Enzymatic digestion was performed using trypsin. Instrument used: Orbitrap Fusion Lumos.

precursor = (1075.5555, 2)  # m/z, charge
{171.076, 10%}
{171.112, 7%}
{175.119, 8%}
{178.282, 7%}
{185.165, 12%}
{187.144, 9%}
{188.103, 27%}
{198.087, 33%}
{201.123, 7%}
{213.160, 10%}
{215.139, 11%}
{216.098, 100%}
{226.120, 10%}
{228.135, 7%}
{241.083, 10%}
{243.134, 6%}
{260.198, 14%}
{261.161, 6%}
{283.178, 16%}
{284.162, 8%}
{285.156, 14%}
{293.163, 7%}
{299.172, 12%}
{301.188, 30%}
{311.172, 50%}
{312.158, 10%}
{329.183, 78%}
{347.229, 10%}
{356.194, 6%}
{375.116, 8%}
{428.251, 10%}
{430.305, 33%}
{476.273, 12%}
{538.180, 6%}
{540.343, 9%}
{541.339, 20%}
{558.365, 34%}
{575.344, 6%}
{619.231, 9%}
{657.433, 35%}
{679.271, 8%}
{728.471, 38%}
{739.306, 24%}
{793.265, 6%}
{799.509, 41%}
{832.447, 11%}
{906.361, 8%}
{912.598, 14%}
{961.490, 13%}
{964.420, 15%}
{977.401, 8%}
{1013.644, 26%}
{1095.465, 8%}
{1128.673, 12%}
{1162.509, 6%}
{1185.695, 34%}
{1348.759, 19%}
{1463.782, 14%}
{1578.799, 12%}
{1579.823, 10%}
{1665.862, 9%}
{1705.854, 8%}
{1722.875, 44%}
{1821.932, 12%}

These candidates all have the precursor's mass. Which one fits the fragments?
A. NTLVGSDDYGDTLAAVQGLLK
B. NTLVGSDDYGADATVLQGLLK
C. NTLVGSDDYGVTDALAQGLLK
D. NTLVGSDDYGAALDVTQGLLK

A, peptide NTLVGSDDYGDTLAAVQGLLK. Count the b and y ions that match: 19 for A, 14 for B, 14 for C and 14 for D.

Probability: 99%
Interpreted peaks: internal AV = 171.11, internal LV-28 = 185.17, internal TL-28 = 187.14, a2 = 188.10, b2-18 = 198.09, internal LV = 213.16, internal TL = 215.14, b2 = 216.10, internal VQ = 228.14, y2 = 260.20, internal VQG = 285.16, internal AVQ = 299.17, a3 = 301.19, b3-18 = 311.17, b3-17 = 312.16, b3 = 329.18, internal AVQG = 356.19, internal GSDD = 375.12, b4 = 428.25, y4 = 430.31, y5-17 = 541.34, y5 = 558.37, y6 = 657.43, y7 = 728.47, y8 = 799.51, y9 = 912.60, y10 = 1013.64, y11 = 1128.67, y12 = 1185.70, y13 = 1348.76, y14 = 1463.78, y15 = 1578.80, y16 = 1665.86, y17-17 = 1705.85, y17 = 1722.88, y18 = 1821.93